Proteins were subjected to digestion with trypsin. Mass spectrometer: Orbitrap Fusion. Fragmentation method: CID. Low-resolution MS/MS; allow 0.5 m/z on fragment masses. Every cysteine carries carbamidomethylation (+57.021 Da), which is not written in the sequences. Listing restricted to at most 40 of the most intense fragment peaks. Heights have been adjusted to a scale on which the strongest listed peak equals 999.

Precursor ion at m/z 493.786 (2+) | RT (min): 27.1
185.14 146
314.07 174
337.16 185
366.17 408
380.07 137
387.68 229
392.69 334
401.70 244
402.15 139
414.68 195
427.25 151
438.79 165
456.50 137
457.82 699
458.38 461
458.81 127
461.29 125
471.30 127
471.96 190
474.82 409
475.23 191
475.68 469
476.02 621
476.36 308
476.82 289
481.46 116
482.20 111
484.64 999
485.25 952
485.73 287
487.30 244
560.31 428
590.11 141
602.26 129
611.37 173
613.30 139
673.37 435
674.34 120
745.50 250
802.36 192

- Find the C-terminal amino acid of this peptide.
  Arginine (R).

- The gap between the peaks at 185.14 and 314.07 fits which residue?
  The step is 128.93; glutamate (E) has residue mass 129.04 and matches it.

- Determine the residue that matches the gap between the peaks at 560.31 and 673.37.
  A residue mass of 113.08, that of leucine or isoleucine (L/I), matches the observed gap of 113.06.

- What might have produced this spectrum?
  ALEIGEKAR
Reliability: 0.99

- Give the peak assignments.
  b2	185.14
b3	314.07
y6 2+	337.16
y7 2+	401.70
b4	427.25
y8 2+	458.38
p-H2O 2+	484.64
y5	560.31
b6	613.30
y6	673.37
y6 iso1	674.34
y7	802.36

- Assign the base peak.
  m/z 484.64 is p-H2O 2+: the whole peptide after loss of water.

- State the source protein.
  2,3-bisphosphoglycerate-independent phosphoglycerate mutase 1 (PGM1, O04499), residues 402 to 410.

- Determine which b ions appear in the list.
  b2, b3, b4 and b6.

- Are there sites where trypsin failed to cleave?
  1 found, after K7.